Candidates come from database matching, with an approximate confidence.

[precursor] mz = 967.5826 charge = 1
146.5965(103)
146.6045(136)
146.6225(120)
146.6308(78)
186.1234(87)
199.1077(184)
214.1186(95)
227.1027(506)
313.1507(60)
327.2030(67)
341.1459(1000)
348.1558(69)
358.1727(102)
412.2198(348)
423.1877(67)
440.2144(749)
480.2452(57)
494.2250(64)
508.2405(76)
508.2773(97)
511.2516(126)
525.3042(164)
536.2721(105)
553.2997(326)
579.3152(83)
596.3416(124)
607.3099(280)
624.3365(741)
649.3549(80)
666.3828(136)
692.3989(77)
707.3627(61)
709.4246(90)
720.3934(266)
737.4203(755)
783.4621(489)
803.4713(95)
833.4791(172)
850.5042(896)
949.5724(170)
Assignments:
ion	m/z
y7+	783.4621
b6+	624.3365
b7+ +I	737.4203
b8+ +L	850.5042
b5-NH3+	508.2405
b6-NH3+	607.3099
b7-NH3+	720.3934
b8-NH3+	833.4791
a6+	596.3416
a7+	709.4246
p-H2O+	949.5724
internal NV-CO	186.1234
internal PE-CO	199.1077
internal NV	214.1186
internal PE	227.1027
internal NVI	327.2030
internal PEN	341.1459
internal PENV	440.2144
internal PENVI	553.2997
internal PENVIL	666.3828
Match: ALPENVILV (probable, 95%)
Observed mass: 966.575 Da

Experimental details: The origin of the sample is Homo sapiens. Conditions of this sample: run type: fraction series; strain: SK-N-MC expressing HLA-A*02:01; material: cells; health: Ewing sarcoma; treatment: untreated; extract: HLA class I peptides (bb7.2 immunoprecipitation); fraction: 8. The peptides were not produced by a protease digestion step. MS/MS acquired on Orbitrap Fusion.